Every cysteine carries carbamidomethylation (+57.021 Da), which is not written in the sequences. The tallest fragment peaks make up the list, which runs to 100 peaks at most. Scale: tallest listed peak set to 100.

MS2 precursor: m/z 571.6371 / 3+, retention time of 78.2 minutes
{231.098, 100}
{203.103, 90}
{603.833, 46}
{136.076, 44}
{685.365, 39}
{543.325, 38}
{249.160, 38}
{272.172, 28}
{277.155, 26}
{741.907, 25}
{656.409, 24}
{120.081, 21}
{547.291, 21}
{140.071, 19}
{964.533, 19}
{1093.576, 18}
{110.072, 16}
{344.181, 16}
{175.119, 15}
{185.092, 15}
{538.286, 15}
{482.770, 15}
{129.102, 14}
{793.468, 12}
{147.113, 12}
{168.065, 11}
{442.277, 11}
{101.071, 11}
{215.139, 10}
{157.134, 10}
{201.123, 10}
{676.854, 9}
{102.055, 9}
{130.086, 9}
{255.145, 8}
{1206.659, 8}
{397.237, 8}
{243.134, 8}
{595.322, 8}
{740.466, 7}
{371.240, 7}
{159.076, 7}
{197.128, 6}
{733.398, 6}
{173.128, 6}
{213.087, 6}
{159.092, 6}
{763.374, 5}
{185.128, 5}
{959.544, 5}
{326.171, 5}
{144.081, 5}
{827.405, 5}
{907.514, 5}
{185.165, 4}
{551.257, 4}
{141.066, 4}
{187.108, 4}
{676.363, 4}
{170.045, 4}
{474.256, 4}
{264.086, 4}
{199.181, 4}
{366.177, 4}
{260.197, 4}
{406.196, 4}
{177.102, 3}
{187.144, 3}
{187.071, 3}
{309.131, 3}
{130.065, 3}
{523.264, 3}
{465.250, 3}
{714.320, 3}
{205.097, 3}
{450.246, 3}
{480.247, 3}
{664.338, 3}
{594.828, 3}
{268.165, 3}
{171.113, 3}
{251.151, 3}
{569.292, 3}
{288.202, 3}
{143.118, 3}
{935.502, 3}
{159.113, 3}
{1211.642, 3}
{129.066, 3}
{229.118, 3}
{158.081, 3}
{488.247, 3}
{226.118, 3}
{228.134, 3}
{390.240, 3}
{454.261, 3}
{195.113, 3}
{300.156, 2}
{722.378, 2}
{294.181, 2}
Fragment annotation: [(102.055, "immonium E"), (110.072, "immonium H"), (136.076, "immonium Y"), (143.118, "int AV-28"), (159.076, "int EG-28"), (171.113, "int AV"), (175.119, "y1"), (187.071, "int EG"), (187.144, "int LT-28"), (197.128, "int VP"), (203.103, "a2"), (213.087, "b2-18"), (215.139, "int LT"), (231.098, "b2"), (243.134, "int EL"), (249.160, "int LY-28"), (251.151, "int HL"), (255.145, "y2-17"), (268.165, "int AVP"), (272.172, "y2"), (277.155, "int LY"), (300.156, "int LEG"), (309.131, "int GNH"), (326.171, "b3-18"), (344.181, "b3"), (371.240, "y3"), (390.240, "int LYL"), (397.237, "y7^2"), (406.196, "int ELY"), (442.277, "y4"), (454.261, "y8^2"), (474.256, "y9-17^2"), (482.770, "y9^2"), (538.286, "y10-18^2"), (543.325, "y5"), (547.291, "y10^2"), (594.828, "y11-18^2"), (595.322, "y11-17^2"), (603.833, "y11^2"), (656.409, "y6"), (676.363, "y12-18^2"), (676.854, "y12-17^2"), (685.365, "y12^2"), (733.398, "y13-17^2"), (741.907, "y13^2"), (793.468, "y7"), (907.514, "y8"), (964.533, "y9"), (1093.576, "y10"), (1206.659, "y11")]
Best candidate: TELYLEGNHLTAVPR - secure, 99%
Chemical formula: C76H121N21O24
Theoretical neutral mass: 1711.8893 Da
Organism: Homo sapiens
Order taken from the database: T1-E2

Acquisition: Organism(s): Homo sapiens. The sample: material: saliva; clinical group: healthy; fraction: 5. The fragments were produced by HCD.